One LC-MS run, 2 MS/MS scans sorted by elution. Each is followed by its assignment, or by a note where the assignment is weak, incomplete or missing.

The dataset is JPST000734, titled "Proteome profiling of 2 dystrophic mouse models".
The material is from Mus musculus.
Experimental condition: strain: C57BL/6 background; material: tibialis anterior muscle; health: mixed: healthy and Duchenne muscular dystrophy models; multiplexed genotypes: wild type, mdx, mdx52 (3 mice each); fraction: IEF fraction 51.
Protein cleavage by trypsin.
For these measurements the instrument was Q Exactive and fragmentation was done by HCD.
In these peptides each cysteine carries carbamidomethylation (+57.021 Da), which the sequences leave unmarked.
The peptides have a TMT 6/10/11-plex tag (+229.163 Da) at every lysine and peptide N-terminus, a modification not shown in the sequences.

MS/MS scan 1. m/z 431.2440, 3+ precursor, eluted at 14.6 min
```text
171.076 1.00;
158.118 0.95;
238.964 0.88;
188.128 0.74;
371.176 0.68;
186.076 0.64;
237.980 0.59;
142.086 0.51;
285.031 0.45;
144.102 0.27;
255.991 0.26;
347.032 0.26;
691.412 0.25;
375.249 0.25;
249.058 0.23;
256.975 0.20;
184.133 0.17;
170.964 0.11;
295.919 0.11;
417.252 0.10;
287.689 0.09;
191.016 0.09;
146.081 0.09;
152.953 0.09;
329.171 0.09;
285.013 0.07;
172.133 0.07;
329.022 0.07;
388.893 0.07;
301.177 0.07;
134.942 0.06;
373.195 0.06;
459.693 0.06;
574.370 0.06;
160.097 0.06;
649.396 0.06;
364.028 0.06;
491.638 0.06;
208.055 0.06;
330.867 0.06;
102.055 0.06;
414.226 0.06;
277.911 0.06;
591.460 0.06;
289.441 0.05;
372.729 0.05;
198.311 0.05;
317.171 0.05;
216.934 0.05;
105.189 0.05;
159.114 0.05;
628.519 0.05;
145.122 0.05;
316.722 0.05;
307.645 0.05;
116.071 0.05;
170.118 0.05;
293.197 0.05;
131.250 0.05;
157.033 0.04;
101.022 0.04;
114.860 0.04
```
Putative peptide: unidentified

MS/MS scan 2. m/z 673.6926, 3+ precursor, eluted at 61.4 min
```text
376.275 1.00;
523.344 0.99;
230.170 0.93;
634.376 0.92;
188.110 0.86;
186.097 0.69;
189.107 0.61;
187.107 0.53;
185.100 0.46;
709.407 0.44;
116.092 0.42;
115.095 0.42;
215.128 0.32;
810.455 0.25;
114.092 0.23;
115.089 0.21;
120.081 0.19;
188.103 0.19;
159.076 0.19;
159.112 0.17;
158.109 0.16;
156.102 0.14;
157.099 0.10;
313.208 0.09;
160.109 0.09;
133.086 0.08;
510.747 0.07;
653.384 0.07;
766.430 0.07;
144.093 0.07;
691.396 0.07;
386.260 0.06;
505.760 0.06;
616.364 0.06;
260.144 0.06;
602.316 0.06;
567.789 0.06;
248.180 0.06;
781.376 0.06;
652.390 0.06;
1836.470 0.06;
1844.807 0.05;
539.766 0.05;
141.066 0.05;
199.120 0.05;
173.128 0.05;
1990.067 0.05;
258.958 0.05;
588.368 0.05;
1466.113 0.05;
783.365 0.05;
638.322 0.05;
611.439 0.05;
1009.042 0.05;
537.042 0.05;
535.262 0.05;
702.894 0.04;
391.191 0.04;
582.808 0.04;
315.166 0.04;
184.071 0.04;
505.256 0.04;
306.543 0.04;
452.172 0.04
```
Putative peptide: unidentified